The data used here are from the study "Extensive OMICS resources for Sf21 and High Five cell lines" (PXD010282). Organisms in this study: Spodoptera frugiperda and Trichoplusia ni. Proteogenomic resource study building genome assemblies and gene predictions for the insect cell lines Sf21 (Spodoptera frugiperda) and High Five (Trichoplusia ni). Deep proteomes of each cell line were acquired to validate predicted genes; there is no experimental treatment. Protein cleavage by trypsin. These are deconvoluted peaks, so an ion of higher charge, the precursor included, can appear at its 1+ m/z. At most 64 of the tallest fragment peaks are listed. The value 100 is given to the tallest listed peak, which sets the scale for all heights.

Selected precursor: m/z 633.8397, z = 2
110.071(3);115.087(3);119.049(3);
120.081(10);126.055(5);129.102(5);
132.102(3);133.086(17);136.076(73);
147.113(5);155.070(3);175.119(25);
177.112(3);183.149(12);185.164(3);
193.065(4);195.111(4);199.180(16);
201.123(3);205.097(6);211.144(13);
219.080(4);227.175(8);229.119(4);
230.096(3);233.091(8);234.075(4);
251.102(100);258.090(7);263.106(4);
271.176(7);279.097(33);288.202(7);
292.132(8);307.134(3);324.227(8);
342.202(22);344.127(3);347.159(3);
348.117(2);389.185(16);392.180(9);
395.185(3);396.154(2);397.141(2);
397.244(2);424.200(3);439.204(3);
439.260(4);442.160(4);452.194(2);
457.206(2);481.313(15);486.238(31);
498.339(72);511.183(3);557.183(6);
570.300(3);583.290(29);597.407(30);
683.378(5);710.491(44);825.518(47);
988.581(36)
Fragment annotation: 175.12: y1 | 288.20: y2 | 498.34: y4 | 597.41: y5 | 710.49: y6 | 825.52: y7 | 988.58: y8 | 279.10: b2 | 442.16: b3 | 557.18: b4 | 271.18: y2-NH3 | 481.31: y4-NH3 | 251.10: a2 | 183.15: int. PI-CO | 199.18: int. IL-CO | 201.12: int. DL-CO | 211.14: int. PI | 227.18: int. IL | 229.12: int. DL | 324.23: int. PIL | 392.18: int. YDL | 136.08: imm. Y
Suggested sequence: N[+0.9840]YYDLVPILR
Confidence in the match: high
PTMs: deamidation on N1; Chemical formula: C60H91N13O17; Monoisotopic mass: 1265.6656 Da; Bond coverage: 7 of 9; Precursor neutral mass: 1265.665 Da; Stretches of unproven order: N1-Y2, P7-I8